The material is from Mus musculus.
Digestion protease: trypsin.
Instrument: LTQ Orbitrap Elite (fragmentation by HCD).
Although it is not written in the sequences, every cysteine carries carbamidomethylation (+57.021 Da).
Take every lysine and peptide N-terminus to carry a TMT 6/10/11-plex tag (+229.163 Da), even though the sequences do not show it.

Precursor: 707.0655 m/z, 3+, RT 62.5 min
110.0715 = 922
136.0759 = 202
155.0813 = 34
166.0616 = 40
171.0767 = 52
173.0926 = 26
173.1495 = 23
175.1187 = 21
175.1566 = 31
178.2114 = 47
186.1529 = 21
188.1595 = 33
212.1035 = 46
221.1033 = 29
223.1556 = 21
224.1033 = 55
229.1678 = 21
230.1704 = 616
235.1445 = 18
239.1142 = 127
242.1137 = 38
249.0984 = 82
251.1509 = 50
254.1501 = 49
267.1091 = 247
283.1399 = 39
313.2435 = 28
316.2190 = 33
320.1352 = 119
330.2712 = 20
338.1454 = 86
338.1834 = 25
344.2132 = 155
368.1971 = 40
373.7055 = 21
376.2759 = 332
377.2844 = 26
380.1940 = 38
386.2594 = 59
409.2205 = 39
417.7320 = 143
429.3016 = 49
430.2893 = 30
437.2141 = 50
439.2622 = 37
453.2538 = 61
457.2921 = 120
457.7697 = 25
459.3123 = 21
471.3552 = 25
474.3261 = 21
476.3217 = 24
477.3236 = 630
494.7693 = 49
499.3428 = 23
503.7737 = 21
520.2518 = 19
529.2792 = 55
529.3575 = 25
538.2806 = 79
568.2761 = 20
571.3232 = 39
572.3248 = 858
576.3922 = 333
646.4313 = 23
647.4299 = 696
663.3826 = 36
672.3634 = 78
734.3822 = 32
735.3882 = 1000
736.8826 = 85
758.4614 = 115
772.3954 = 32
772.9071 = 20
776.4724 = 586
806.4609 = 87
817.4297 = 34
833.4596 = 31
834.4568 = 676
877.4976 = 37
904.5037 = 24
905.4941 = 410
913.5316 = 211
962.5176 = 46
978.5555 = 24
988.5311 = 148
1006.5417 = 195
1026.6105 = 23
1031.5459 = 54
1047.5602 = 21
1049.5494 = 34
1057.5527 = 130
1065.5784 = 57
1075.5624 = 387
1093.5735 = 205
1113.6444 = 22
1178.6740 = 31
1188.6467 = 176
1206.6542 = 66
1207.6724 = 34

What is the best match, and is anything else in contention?
NLDYVATSIHEAVTK
Confidence: very high, 99%

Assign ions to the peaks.
- 376.2759: y1
- 477.3236: y2
- 576.3922: y3
- 647.4299: y4
- 776.4724: y5
- 913.5316: y6
- 1026.6105: y7
- 1113.6444: y8
- 344.2132: b1
- 572.3248: b3
- 735.3882: b4
- 834.4568: b5
- 905.4941: b6
- 1006.5417: b7
- 1093.5735: b8
- 1206.6542: b9
- 672.3634: b10^2+
- 736.8826: b11^2+
- 772.3954: b12^2+
- 459.3123: y2-H2O
- 758.4614: y5-H2O
- 817.4297: b5-NH3
- 988.5311: b7-H2O
- 1075.5624: b8-H2O
- 1188.6467: b9-H2O
- 316.2190: a1
- 429.3016: a2
- 806.4609: a5
- 877.4976: a6
- 1065.5784: a8
- 155.0813: internal AT-H2O
- 173.0926: internal AT
- 223.1556: internal IH-CO
- 239.1142: internal HE-CO
- 249.0984: internal HE-H2O
- 251.1509: internal IH
- 267.1091: internal HE
- 320.1352: internal HEA-H2O
- 338.1454: internal HEA
- 338.1834: internal SIH
- 380.1940: internal IHE
- 437.2141: internal HEAV
- 110.0715: imm. H
- 136.0759: imm. Y
- 230.1704: cleaved tag

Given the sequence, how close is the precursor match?
The calculated m/z is 707.0648, so the error is +0.9 ppm.

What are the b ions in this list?
b1, b3, b4, b5, b6, b7, b8, b9, b10, b11 and b12.

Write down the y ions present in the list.
y1, y2, y3, y4, y5, y6, y7 and y8.